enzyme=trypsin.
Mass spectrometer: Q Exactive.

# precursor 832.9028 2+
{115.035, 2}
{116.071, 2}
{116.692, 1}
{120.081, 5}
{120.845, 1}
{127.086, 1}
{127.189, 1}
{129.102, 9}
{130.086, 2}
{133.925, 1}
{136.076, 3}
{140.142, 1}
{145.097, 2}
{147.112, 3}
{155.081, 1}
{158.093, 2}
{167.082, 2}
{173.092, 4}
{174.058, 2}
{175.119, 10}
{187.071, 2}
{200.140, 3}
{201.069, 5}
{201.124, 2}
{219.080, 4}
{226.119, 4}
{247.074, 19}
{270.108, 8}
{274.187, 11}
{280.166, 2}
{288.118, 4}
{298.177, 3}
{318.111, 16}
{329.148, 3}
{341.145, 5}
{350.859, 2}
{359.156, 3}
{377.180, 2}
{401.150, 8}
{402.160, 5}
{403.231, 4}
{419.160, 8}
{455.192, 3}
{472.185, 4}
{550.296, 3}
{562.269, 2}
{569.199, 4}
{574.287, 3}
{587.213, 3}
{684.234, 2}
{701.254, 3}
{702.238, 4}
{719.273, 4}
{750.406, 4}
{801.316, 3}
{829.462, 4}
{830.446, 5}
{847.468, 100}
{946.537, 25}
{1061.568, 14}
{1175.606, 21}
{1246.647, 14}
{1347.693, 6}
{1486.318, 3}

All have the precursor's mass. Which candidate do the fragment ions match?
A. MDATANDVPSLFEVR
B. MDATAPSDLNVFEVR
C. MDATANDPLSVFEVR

Candidate A. Counting the matched b and y ions gives 15 for A, 10 for B and 13 for C.

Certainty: 99%
Peak labels: 175.119 y1 +R, 274.187 y2 +V, 403.231 y3 +E, 550.296 y4 +F, 750.406 y6 +SL, 847.468 y7 +P, 946.537 y8 +V, 1061.568 y9 +D, 1175.606 y10 +N, 1246.647 y11 +A, 1347.693 y12 +T, 247.074 b2 +MD, 318.111 b3 +A, 419.160 b4 +T, 719.273 b7 +AND, 158.093 y1-NH3, 829.462 y7-H2O, 830.446 y7-NH3, 401.150 b4-H2O, 472.185 b5-H2O, 587.213 b6-NH3, 701.254 b7-H2O, 702.238 b7-NH3, 801.316 b8-NH3, 219.080 a2, 145.097 AT-CO internal, 155.081 AT-H2O internal, 173.092 AT internal, 187.071 DA internal, 201.124 SL internal, 270.108 DAT-H2O internal, 280.166 PSL-H2O internal, 288.118 DAT internal, 298.177 PSL internal, 329.148 NDV internal, 359.156 DATA internal, 402.160 TAND internal, 574.287 PSLFE internal, 120.081 immonium F